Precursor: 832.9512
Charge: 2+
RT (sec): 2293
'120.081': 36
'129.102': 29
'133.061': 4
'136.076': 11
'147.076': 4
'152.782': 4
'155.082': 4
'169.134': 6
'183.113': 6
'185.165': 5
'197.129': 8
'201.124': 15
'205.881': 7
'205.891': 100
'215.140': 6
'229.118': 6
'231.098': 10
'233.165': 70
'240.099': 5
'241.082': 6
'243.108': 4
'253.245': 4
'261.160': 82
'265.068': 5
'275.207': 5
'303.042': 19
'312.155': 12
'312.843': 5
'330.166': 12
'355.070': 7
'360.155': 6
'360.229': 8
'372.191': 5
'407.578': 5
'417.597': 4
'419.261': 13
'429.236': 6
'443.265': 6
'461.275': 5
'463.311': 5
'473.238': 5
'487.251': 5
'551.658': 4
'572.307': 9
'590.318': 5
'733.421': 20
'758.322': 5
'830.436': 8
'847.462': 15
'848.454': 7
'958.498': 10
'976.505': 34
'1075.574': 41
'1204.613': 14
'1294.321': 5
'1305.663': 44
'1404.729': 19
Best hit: FLVTEVENGGSLGSKK (prob. 0.99)
Modifications: none
Elemental formula: C73H121N19O25
Precursor mass error: +5.9 ppm
Matched intensity: 66%
Bond coverage: 9 of 15
Taxon: Homo sapiens
Measured neutral mass: 1663.888 Da
Peak annotations:
immonium F	120.081
y1-18	129.102
int. VT-18	183.113
int. VT	201.124
int. EV	229.118
int. TE	231.098
a2	233.165
b2	261.160
y2	275.207
int. VTE-18	312.155
int. VTE	330.166
b3	360.229
y4	419.261
int. VTEV	429.236
b4-18	443.265
b4	461.275
b5-18	572.307
b5	590.318
y8	733.421
y9-17	830.436
y9	847.462
y10-18	958.498
y10	976.505
y11	1075.574
y12	1204.613
y13	1305.663
y14	1404.729

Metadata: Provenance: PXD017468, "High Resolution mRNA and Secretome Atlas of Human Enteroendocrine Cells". Sample origin: Homo sapiens. Recorded for this sample: material: organoid conditioned medium; treatment: forskolin; dose: 10 µM; time: 24 h secretion after 5 days differentiation; extract: 10 kDa filtrate, endogenous peptides. Protease used: trypsin. Spectra from Q Exactive HF, fragmentation method HCD.